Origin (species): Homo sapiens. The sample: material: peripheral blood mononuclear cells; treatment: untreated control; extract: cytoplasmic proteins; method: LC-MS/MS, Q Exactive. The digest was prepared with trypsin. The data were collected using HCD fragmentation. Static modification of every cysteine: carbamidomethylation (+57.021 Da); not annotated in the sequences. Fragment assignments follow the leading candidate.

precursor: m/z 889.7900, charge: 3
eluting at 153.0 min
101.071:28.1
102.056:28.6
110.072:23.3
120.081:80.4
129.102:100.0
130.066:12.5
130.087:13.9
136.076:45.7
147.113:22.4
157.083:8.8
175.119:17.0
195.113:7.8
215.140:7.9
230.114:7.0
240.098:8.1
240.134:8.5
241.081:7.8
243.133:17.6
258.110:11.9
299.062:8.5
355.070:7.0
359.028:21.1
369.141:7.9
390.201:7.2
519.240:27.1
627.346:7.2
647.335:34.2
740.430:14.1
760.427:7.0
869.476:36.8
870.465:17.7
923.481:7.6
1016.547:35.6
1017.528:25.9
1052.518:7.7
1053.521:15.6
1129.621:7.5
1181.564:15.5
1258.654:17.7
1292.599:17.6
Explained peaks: {"147.113": "y1 +K", "519.240": "y4 +DEQ", "647.335": "y5 +K", "760.427": "y6 +I", "923.481": "y7 +Y", "1052.518": "y8 +E", "1181.564": "y9 +E", "627.346": "b5", "740.430": "b6 +L", "869.476": "b7 +E", "1016.547": "b8 +F", "1129.621": "b9 +L", "1258.654": "b10 +E", "129.102": "y1-H2O", "130.087": "y1-NH3", "1292.599": "y10-NH3", "215.140": "internal-EL-CO", "230.114": "internal-QE-CO", "240.098": "internal-QE-H2O", "243.133": "internal-EL", "258.110": "internal-QE", "390.201": "internal-LEF", "101.071": "Imm-Q", "102.056": "Imm-E", "120.081": "Imm-F", "136.076": "Imm-Y", "1053.521": "y8 M+1"}
Call: KLQQELEFLEVQEEYIKDEQK with an M+1 precursor
ID confidence: 90%
Modified residues: none
Bond coverage: 13 of 20
From protein: 26S proteasome regulatory subunit 6B (PSMC4, P43686)
Residues: 46-66
Species: Homo sapiens
Observed mass: 2666.348 Da (M+1 peak)